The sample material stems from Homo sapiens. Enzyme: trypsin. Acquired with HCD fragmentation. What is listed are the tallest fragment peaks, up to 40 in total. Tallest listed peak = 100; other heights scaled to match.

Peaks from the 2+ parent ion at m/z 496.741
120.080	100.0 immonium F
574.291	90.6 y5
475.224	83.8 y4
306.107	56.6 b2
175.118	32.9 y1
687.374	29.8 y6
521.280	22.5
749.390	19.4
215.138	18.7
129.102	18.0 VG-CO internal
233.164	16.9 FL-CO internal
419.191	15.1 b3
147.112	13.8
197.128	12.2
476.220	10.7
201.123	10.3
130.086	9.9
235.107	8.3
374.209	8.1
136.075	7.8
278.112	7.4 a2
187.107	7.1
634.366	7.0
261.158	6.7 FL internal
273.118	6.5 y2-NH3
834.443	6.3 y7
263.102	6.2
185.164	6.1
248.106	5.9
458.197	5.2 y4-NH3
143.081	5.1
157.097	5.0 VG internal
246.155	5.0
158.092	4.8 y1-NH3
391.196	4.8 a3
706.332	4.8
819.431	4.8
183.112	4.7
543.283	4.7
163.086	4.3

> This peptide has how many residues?
It has 8 residues.

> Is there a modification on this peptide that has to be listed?
Yes: carbamylation on the N-terminus.

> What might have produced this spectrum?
{"[+43.0058]-DFLVGQDR": "99%"}

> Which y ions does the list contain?
y1, y4, y5, y6 and y7.

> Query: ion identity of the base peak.
At m/z 120.080: immonium F, corresponding to the immonium ion of phenylalanine.